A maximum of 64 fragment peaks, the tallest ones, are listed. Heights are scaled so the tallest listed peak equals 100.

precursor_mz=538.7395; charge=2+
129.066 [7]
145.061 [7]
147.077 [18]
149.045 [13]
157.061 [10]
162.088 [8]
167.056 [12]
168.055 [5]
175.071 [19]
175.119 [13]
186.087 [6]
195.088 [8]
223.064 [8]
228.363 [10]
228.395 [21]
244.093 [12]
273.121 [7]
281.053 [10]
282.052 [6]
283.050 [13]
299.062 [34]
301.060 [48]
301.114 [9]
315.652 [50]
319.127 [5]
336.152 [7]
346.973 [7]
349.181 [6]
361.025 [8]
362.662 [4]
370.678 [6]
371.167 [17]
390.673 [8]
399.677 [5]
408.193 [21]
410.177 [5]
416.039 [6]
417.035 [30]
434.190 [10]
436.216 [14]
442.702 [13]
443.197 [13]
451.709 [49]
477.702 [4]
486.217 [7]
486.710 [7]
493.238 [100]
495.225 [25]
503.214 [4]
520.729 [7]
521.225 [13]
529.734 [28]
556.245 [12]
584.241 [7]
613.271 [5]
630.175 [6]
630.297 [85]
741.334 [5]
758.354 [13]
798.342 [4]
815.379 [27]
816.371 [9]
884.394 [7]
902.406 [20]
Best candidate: SSSGQHGSSSR
ID confidence: 0.99
PTMs: none | Formula: C39H65N17O19 | Calculated monoisotopic mass: 1075.4643 Da | Share of listed intensity explained: 68% | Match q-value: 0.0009 | Precursor neutral mass: 1075.464 Da | Cleavage: one end was not made by the enzyme
Marked peaks: internal SG = 145.061 | a2 = 147.077 | b2-H2O = 157.061 | b2 = 175.071 | y1 = 175.119 | internal GQ = 186.087 | internal HG = 195.088 | b3-H2O = 244.093 | internal SGQ = 273.121 | b4-H2O = 301.114 | y6²⁺ = 315.652 | b4 = 319.127 | y3 = 349.181 | y7-H2O²⁺ = 370.678 | y7-NH3²⁺ = 371.167 | y8-NH3²⁺ = 399.677 | y8²⁺ = 408.193 | internal SGQH = 410.177 | y4 = 436.216 | y9-H2O²⁺ = 442.702 | y9-NH3²⁺ = 443.197 | y9²⁺ = 451.709 | y10-H2O²⁺ = 486.217 | y10-NH3²⁺ = 486.710 | y5 = 493.238 | y10²⁺ = 495.225 | p-H2O²⁺ = 529.734 | a6 = 556.245 | b6 = 584.241 | y6-NH3 = 613.271 | y6 = 630.297 | y7-NH3 = 741.334 | y7 = 758.354 | y8-NH3 = 798.342 | y8 = 815.379 | y9-H2O = 884.394 | y9 = 902.406

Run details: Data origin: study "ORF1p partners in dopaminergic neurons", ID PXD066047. The study's record names Homo sapiens and Mus musculus. Experimental condition: material: differentiated dopaminergic neurons. Proteolytic enzyme: trypsin. Tandem mass spectra were obtained on Orbitrap Exploris 480 by means of HCD fragmentation.